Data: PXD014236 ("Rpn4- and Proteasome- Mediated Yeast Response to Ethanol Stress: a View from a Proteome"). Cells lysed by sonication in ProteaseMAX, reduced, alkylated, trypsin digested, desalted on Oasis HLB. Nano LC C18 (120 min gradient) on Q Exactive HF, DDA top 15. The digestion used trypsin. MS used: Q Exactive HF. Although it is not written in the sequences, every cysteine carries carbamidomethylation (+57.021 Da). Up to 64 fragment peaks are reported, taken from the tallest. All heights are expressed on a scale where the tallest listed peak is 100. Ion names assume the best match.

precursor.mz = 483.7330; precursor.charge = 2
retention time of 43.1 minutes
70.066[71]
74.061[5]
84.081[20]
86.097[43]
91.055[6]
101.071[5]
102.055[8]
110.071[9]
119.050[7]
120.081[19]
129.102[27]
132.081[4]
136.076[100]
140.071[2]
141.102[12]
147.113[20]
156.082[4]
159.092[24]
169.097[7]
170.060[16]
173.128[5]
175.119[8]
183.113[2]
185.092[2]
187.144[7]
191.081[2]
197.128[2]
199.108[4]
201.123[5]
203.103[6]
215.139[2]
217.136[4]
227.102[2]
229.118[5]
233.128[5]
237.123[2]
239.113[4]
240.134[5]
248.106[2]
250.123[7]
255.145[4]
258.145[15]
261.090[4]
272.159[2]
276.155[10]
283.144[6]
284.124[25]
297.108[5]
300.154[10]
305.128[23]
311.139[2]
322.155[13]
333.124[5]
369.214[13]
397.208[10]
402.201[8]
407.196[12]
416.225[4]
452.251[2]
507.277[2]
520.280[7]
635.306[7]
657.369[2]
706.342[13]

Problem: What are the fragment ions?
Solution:
147.113 → y1+ +K
276.155 → y2+ +E
407.196 → y3+ +M
520.280 → y4+ +I
635.306 → y5+ +D
706.342 → y6+ +A
402.201 → y7++ +P
129.102 → y1-H2O+
258.145 → y2-H2O+
233.128 → a2+
141.102 → int PA-CO
169.097 → int PA
201.123 → int DI-CO
229.118 → int DI
261.090 → int ME
284.124 → int PAD
300.154 → int ADI
397.208 → int PADI
70.066 → P immonium
84.081 → K-NH3 immonium
86.097 → L/I immonium
102.055 → E immonium
136.076 → Y immonium

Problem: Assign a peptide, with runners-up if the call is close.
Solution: YPADIMEK - 99%

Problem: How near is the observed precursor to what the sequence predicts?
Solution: theoretical_mz=483.7337; error=-1.4 ppm.

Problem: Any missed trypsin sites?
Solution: The peptide contains none.